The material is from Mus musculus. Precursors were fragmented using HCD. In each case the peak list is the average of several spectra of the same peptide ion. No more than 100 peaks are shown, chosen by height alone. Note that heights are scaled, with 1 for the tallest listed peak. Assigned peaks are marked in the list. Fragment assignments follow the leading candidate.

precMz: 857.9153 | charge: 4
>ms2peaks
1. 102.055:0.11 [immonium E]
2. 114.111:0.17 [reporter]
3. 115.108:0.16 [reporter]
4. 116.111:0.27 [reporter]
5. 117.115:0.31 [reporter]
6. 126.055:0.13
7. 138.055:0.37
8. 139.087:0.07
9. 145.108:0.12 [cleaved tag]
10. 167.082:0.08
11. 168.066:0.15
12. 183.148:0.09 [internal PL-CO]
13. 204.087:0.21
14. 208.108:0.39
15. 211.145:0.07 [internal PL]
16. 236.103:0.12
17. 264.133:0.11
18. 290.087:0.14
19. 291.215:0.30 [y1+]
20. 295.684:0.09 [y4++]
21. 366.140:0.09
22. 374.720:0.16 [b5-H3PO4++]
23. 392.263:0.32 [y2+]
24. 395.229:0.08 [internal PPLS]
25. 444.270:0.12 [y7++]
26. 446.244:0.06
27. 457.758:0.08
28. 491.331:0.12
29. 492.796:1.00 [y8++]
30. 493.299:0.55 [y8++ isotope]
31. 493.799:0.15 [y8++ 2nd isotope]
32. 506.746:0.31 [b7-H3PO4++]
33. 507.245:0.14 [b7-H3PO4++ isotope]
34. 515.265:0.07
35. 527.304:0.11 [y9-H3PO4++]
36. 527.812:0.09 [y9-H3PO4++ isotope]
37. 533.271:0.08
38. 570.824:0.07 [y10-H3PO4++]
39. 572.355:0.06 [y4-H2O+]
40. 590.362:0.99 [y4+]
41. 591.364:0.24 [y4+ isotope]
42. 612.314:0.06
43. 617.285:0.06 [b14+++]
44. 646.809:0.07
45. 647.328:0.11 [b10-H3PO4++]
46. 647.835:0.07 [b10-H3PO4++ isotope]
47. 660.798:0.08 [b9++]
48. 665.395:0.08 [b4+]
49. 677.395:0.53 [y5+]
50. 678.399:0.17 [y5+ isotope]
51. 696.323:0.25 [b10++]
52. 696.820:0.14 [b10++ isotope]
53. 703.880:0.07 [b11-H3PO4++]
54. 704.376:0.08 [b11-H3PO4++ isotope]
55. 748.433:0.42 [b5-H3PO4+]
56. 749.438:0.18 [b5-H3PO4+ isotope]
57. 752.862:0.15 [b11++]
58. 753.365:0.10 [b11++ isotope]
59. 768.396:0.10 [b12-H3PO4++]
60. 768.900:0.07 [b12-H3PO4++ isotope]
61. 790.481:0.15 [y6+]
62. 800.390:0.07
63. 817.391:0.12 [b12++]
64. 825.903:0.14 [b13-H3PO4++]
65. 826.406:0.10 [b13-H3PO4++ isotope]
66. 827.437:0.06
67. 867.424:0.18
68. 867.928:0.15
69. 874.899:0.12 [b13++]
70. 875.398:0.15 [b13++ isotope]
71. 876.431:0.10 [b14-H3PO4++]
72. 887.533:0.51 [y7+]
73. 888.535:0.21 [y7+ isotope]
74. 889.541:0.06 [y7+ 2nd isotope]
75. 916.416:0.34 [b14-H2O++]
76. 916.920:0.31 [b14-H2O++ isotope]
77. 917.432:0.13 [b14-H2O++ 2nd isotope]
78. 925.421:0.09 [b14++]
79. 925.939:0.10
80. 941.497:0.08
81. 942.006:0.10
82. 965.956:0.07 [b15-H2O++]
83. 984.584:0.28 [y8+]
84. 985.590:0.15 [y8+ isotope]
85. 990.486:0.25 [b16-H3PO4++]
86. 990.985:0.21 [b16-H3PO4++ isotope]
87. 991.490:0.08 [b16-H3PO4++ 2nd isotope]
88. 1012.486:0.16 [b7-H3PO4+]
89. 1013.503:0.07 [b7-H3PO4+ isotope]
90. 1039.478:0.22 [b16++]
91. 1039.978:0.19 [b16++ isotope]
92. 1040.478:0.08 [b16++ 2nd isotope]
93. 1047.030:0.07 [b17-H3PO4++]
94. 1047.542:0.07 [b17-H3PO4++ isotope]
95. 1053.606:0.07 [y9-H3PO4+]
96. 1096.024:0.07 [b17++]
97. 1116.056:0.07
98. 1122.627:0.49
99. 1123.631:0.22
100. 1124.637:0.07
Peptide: [iTRAQ4plex]-HQVRT[Phospho]PS[Phospho]PLALEDTVELSS[Phospho]PPLSPTTK[iTRAQ4plex]
Confidence: 95%
Calculated mass: 3427.6322 Da | Share of listed intensity explained: 77% | Backbone bonds with an ion: 16 of 26 | From protein: Lymphocyte-specific protein 1 (Lsp1, P19973) | Residues: 162-188 | Taxon: Mus musculus